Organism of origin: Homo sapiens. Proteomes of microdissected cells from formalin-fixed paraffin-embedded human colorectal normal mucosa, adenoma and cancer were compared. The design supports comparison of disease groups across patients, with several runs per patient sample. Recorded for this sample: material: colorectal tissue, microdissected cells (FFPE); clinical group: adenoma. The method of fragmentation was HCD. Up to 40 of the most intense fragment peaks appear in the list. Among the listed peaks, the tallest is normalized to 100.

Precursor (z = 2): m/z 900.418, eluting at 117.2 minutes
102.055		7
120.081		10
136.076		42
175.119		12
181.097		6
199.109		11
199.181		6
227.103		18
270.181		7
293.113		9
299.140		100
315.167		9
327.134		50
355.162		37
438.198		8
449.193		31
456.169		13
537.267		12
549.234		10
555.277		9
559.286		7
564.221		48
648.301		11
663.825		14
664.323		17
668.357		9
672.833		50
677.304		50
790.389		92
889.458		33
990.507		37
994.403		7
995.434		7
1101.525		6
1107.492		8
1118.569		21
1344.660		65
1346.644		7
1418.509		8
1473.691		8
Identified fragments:
* 175.119 = y(1)
* 449.193 = y(3)
* 564.221 = y(4)
* 677.304 = y(5)
* 790.389 = y(6)
* 889.458 = y(7)
* 990.507 = y(8)
* 1118.569 = y(9)
* 1344.660 = y(11)
* 672.833 = y(11)++
* 1473.691 = y(12)
* 327.134 = b(2)
* 663.825 = y(11)-H2O++
* 664.323 = y(11)-NH3++
* 299.140 = a(2)
* 199.109 = internal EP-CO
* 227.103 = internal EP
* 293.113 = internal YE
* 355.162 = internal PEQ
* 555.277 = internal PEQTV
* 102.055 = imm E
* 136.076 = imm Y
Putative peptide: YYEPEQTVLIDNC[+57.0215]R (99%)
Modifications: carbamidomethylation on C13
Elemental formula: C78H118N20O27S
Calculated monoisotopic mass: 1798.8196 Da
Source protein: IgGFc-binding protein (FCGBP, Q9Y6R7)
Order not shown by the fragments: P4-E5, N12-C13